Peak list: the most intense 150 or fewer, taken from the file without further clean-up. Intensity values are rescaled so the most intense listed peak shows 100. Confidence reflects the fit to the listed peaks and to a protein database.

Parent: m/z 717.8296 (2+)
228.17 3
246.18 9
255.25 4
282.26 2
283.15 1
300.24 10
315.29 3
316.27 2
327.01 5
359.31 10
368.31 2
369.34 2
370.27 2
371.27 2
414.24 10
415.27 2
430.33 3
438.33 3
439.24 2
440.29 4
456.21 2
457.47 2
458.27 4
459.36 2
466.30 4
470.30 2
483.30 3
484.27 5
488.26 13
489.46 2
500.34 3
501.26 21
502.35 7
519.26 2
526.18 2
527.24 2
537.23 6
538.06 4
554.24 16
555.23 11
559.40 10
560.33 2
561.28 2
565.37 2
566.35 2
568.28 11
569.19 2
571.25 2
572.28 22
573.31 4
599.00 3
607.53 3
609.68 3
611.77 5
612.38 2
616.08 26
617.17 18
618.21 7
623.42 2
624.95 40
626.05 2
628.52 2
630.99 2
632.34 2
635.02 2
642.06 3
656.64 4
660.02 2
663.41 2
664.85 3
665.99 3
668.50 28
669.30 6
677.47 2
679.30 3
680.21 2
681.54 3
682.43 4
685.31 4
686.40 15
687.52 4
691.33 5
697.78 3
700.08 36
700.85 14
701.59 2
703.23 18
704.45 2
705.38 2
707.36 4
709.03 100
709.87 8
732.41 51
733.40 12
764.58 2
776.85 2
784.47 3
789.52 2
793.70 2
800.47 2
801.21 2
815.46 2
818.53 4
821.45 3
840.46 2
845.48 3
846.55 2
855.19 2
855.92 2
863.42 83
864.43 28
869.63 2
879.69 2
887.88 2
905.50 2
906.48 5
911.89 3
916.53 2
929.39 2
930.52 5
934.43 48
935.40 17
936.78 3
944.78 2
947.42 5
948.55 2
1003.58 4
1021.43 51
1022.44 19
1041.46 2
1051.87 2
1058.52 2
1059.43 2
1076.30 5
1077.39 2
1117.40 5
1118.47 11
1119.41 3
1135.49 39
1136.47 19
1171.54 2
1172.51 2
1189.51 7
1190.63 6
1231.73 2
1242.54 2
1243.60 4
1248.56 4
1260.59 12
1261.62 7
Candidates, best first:
- DALNSAMDEELAR: 99%
Modifications: none; Monoisotopic mass: 1433.6457 Da; Precursor mass error: -0.7 ppm; Cleavages seen: 10 of 12; Observed mass: 1433.645 Da; Residues the ladder does not order: D1-A2, D8-E9
Assignments:
m/z 228.17: y2-H2O
m/z 246.18: y2
m/z 300.24: b3
m/z 359.31: y3
m/z 414.24: b4
m/z 415.27: b4 13C
m/z 483.30: b5-H2O
m/z 484.27: b5-NH3
m/z 488.26: y4
m/z 501.26: b5
m/z 502.35: b5 13C
m/z 554.24: b6-H2O
m/z 559.40: y10-H2O++
m/z 568.28: y10++
m/z 572.28: b6
m/z 573.31: b6 13C
m/z 624.95: y11++
m/z 685.31: b7-H2O
m/z 703.23: b7
m/z 709.03: prec-H2O++
m/z 732.41: y6
m/z 733.40: y6 13C
m/z 845.48: y7-H2O
m/z 863.42: y7
m/z 864.43: y7 13C
m/z 934.43: y8
m/z 935.40: y8 13C
m/z 947.42: b9
m/z 948.55: b9 13C
m/z 1021.43: y9
m/z 1022.44: y9 13C
m/z 1118.47: y10-NH3
m/z 1119.41: y10-NH3 13C
m/z 1135.49: y10
m/z 1136.47: y10 13C
m/z 1171.54: b11-H2O
m/z 1189.51: b11
m/z 1190.63: b11 13C
m/z 1242.54: b12-H2O
m/z 1243.60: b12-NH3
m/z 1248.56: y11
m/z 1260.59: b12
m/z 1261.62: b12 13C

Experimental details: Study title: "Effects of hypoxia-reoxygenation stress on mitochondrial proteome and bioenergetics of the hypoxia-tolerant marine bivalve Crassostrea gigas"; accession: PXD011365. Sample source (organism): Magallana gigas. Sample conditions: material: gill mitochondria; extract: phosphoprotein-enriched mitochondrial proteins. Protease: trypsin. Fragment tolerance: 0.5 m/z.